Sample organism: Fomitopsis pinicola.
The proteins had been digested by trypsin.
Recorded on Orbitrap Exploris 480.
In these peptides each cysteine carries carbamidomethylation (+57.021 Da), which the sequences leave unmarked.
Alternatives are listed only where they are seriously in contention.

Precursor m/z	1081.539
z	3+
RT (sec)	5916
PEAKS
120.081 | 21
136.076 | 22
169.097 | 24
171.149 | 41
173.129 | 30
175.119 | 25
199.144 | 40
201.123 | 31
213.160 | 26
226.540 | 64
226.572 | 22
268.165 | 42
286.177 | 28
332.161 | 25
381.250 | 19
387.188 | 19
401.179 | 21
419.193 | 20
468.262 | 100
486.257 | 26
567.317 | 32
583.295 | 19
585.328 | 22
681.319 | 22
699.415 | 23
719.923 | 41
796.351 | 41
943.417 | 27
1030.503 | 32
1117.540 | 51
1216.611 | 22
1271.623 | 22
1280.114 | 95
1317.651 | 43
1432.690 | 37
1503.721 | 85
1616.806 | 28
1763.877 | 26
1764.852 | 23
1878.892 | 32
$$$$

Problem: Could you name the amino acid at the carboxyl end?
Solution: Arginine, written R.

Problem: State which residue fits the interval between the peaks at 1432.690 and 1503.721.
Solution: It works out to 71.031, which fits alanine (A) (residue mass 71.037).

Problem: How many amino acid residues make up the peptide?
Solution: The peptide has 30 residues.

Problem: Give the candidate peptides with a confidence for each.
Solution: VVSIEGVPAYSYVDFIADTVSGNYLDHGVR (confidence 99%)

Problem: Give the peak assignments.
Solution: 175.12: y1, 583.30: y5, 1030.50: y9, 1117.54: y10, 1216.61: y11, 1317.65: y12, 1432.69: y13, 1503.72: y14, 1616.81: y15, 1763.88: y16, 1878.89: y17, 1280.11: y23++, 199.14: b2, 286.18: b3, 585.33: b6, 268.17: b3-H2O, 381.25: b4-H2O, 567.32: b6-H2O, 171.15: a2, 169.10: PA internal, 173.13: SI-CO internal, 201.12: SI internal, 332.16: PAY internal, 387.19: SIEG internal, 419.19: PAYS internal, 120.08: F immonium, 136.08: Y immonium

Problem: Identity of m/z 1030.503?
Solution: The peak at m/z 1030.503 is assigned to y9, which represents the last 9 residues (GNYLDHGVR), charge 1+.

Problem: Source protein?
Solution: Tail specific protease domain-containing protein (FOMPIDRAFT_1160890, S8FUV1, Fomitopsis schrenkii), residues 196 to 225.